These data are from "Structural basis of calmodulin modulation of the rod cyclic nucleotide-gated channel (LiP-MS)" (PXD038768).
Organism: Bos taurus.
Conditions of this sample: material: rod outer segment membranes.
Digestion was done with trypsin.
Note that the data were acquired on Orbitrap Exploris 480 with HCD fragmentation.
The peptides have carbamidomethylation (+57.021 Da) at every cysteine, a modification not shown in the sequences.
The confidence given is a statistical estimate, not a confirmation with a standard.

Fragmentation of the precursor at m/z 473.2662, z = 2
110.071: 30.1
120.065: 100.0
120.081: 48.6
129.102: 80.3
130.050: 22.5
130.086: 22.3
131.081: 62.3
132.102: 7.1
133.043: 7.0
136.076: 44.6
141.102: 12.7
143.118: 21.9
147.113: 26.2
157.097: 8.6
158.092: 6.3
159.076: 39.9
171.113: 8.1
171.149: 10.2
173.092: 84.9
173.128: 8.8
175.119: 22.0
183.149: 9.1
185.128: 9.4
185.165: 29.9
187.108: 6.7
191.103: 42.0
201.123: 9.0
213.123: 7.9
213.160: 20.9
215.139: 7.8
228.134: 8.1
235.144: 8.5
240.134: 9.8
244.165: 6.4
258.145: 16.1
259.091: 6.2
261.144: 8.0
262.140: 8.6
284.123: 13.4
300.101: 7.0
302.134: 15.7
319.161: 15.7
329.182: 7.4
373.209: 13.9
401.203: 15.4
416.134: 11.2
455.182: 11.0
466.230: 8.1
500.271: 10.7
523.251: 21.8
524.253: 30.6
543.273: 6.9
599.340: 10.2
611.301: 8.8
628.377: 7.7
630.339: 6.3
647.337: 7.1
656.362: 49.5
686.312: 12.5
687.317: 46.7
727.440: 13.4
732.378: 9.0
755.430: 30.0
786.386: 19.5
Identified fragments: {"y1+": 120.07, "y2+": 191.10, "b2+": 258.15, "b4+": 500.27, "b5+": 599.34, "b6+": 656.36, "b7+": 755.43, "y2-H2O+": 173.09, "y4-H2O+": 329.18, "b2-H2O+": 240.13, "a7+": 727.44, "internal GVA": 228.13}
Candidate: KEEIVGVAT
Confidence: high
Also possible: none close
Modified residues: none; Chemical formula: C41H72N10O15; Theoretical neutral mass: 944.5179 Da; Mass error: -0.0 ppm; Intensity explained: 29%; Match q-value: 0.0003; Specificity: one end was not made by the enzyme; Residues the ladder does not order: K1-E2, E3-I4